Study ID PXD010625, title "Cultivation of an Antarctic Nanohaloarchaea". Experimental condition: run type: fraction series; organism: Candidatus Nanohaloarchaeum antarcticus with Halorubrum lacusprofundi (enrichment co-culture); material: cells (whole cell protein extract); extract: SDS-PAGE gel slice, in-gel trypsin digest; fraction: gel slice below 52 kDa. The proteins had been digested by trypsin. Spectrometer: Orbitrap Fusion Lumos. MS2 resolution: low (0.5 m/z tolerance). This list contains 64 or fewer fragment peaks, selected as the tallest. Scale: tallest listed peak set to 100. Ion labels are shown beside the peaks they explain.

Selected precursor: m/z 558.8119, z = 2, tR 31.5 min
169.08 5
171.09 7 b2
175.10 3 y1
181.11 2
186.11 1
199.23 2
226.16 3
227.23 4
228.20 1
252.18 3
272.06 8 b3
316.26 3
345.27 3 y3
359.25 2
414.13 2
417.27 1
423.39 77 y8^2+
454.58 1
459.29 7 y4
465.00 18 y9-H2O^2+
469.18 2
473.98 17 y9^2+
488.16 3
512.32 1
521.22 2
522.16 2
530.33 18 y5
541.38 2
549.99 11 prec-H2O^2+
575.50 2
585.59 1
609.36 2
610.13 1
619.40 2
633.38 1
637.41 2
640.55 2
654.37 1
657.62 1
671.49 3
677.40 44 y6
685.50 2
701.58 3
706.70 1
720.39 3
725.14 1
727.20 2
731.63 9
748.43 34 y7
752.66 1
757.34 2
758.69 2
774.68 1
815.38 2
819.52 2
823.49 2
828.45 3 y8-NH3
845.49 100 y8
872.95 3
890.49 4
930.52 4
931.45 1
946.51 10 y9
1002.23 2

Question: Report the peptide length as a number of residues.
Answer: 11 residues in total.

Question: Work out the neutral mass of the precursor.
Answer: 1115.609 Da, from (m/z − 1.00728) × 2.

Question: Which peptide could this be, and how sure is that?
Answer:
1. GLTPAFANGIR, probability 99%

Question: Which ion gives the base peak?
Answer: The annotation at m/z 845.49 is y8, which stands for the last 8 residues (PAFANGIR), charge 1+.

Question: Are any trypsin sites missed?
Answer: No missed sites.

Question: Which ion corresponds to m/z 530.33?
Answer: That peak, m/z 530.33, is y5: the last 5 residues (ANGIR), charge 1+.

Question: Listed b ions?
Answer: b2 and b3.